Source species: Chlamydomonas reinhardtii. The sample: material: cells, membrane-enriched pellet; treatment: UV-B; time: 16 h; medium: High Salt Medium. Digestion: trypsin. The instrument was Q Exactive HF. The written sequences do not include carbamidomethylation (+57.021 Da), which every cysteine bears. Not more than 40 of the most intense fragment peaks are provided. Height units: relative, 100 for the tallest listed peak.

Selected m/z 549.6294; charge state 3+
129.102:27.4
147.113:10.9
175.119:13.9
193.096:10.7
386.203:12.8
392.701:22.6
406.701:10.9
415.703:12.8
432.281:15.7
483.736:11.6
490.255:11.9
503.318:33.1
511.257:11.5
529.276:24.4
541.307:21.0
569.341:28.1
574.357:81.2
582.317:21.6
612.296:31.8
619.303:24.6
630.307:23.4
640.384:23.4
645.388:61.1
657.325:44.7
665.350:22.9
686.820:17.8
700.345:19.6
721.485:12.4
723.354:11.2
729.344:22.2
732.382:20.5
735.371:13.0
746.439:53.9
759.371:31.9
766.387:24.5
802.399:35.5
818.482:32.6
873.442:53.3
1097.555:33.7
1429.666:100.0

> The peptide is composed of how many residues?
Length: 16 residues.

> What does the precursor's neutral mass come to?
First m/z − 1.00728, then × 3: 1645.866 Da.

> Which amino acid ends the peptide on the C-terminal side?
That is lysine (K).

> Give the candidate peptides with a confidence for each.
ERKDETAATAAAATLK (prob. 0.99)

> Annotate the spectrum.
129.102 -> y1-H2O+, 147.113 -> y1+, 406.701 -> b7-H2O++, 415.703 -> b7++, 432.281 -> y4+, 503.318 -> y5+, 511.257 -> b4-H2O+, 529.276 -> b4+, 574.357 -> y6+, 645.388 -> y7+, 746.439 -> y8+, 759.371 -> b6+

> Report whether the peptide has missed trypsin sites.
The peptide has 2, after R2 and K3.

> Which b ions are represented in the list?
b4, b6 and b7.